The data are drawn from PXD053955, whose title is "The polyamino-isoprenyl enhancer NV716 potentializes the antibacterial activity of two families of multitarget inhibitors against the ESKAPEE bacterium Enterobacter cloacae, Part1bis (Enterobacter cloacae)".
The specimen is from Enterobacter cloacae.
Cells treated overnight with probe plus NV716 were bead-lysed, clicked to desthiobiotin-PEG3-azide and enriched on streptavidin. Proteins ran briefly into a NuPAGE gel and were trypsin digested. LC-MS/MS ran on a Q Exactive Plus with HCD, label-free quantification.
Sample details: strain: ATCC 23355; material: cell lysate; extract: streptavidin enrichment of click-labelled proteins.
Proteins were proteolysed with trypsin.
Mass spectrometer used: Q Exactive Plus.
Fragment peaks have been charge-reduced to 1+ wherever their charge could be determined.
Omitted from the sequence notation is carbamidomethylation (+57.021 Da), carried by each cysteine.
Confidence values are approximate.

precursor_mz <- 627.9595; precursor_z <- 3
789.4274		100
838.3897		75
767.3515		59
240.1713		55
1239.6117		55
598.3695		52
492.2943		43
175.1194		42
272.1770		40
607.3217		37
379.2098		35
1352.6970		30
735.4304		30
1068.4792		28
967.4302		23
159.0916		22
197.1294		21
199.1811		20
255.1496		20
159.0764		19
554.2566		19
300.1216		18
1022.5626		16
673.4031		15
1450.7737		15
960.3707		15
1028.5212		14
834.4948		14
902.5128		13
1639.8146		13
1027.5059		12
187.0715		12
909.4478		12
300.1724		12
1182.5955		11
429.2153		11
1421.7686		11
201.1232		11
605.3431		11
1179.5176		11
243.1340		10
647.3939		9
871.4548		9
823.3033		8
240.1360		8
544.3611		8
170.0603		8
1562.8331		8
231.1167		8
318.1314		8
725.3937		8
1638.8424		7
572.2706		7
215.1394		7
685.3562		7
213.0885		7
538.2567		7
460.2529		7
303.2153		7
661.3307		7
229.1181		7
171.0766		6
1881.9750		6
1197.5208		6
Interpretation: DAQGTVLETEACDIGFR
Confidence: firm, 99%
PTMs: only the fixed ones
Chemical formula: C78H124N22O30S
Theoretical neutral mass: 1880.8574 Da
Cleavages seen: 11 of 16
Organism: Enterobacter cloacae
Neutral mass: 1880.857 Da
Identified fragments: [(159.0764, "a2"), (175.1194, "y1"), (187.0715, "b2"), (379.2098, "y3"), (492.2943, "y4"), (554.2566, "b6-H2O"), (572.2706, "b6"), (607.3217, "y5"), (685.3562, "b7"), (767.3515, "y6"), (838.3897, "y7"), (967.4302, "y8"), (1068.4792, "y9"), (1179.5176, "y10-H2O"), (1197.5208, "y10")]